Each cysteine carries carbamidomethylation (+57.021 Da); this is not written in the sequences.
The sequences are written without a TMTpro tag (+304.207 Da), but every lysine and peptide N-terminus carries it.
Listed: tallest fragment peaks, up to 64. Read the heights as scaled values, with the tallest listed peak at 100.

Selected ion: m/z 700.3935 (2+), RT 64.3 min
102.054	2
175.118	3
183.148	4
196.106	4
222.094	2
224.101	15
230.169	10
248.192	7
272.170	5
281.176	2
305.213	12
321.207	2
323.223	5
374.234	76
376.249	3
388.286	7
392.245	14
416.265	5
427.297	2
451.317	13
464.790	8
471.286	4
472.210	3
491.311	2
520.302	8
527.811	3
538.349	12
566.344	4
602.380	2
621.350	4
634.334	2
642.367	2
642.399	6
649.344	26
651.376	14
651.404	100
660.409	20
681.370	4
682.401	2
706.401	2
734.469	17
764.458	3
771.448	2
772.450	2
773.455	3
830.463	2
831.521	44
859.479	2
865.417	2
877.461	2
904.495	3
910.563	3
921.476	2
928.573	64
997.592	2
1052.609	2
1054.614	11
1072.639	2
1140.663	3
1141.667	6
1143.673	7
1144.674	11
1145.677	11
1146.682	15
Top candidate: S[Phospho]PPPVSK
Match probability: 0.99
Modifications: phosphorylation on S1; Formula: C48[13C]14H105N10[15N]4O19P; Calculated mass: 1398.7769 Da; Error: -3.2 ppm; Order not shown by the fragments: P4-V5
Ion assignments: 451.317 is y(1)+ | 538.349 is y(2)+ | 734.469 is y(4)+ | 831.521 is y(5)+ | 416.265 is y(5)++ | 928.573 is y(6)+ | 464.790 is y(6)++ | 472.210 is b(1)+ | 910.563 is y(6)-H2O+ | 471.286 is b(2)-H3PO4+ | 764.458 is b(5)-H3PO4+ | 651.404 is prec-H3PO4++ | 305.213 is intact tag

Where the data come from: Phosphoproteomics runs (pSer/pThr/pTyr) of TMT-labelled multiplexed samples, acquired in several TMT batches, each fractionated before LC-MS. The sample: fraction: 6. Protease used: trypsin. Ions fragmented via HCD.